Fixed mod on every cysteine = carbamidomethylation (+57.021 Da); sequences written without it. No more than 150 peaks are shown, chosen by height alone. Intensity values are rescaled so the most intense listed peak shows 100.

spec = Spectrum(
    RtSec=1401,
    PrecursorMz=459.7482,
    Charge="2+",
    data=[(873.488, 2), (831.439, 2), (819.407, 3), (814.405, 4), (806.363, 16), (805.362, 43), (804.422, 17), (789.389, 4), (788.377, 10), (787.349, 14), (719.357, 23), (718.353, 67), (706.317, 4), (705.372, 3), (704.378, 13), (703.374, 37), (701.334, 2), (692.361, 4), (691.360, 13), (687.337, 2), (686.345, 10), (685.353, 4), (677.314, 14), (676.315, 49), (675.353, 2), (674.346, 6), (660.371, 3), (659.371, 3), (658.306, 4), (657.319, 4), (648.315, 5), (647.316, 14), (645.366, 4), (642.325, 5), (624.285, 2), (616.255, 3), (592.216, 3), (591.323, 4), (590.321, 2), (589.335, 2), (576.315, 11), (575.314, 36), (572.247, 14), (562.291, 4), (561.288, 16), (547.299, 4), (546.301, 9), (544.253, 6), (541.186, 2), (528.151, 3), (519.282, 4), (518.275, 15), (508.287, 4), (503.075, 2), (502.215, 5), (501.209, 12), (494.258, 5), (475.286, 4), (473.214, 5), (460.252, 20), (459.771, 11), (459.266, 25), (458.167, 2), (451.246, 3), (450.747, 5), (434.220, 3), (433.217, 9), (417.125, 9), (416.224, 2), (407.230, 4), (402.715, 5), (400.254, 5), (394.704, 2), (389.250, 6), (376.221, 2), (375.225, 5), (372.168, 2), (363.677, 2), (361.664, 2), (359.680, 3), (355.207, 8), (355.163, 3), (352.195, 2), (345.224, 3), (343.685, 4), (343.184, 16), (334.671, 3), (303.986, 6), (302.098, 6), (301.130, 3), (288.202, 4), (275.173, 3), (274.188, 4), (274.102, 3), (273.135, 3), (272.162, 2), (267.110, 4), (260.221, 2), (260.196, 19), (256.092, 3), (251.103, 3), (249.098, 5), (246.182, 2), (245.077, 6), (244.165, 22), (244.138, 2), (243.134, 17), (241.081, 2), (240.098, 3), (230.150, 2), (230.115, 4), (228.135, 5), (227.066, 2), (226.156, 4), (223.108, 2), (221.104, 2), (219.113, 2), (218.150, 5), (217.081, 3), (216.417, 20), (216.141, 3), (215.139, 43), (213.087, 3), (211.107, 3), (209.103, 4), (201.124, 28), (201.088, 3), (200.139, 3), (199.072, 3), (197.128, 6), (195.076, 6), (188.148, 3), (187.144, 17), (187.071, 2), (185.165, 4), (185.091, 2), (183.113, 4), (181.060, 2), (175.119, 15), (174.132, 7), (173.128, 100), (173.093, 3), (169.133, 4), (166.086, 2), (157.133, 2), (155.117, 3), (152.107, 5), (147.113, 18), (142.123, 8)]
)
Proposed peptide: INTDVTGAK
Assignment confidence: strong
Modified residues: none
Elemental formula: C38H67N11O15
Calculated monoisotopic mass: 917.4818 Da
Precursor error: +0.0 ppm
Cleavages seen: 7 of 8
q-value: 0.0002
Source protein: ZNF644 protein (ZNF644, A3KMW9)
Protein positions: 31-39
Species: Bos taurus
Measured neutral mass: 917.482 Da
Identified fragments:
- 147.11: y1
- 200.14: a2
- 201.12: y2-NH3
- 211.11: b2-NH3
- 218.15: y2
- 228.14: b2
- 275.17: y3
- 376.22: y4
- 450.75: precursor-H2O(2+)
- 451.25: precursor-H2O(2+) iso1
- 475.29: y5
- 590.32: y6
- 691.36: y7
- 692.36: y7 iso1
- 788.38: y8-NH3

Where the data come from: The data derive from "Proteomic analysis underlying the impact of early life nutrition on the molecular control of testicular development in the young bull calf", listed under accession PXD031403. The material is from Bos taurus. Experimental condition: material: testes parenchyma. Digestion of the proteins employed trypsin. Mass spectrometer Q Exactive, fragmentation HCD.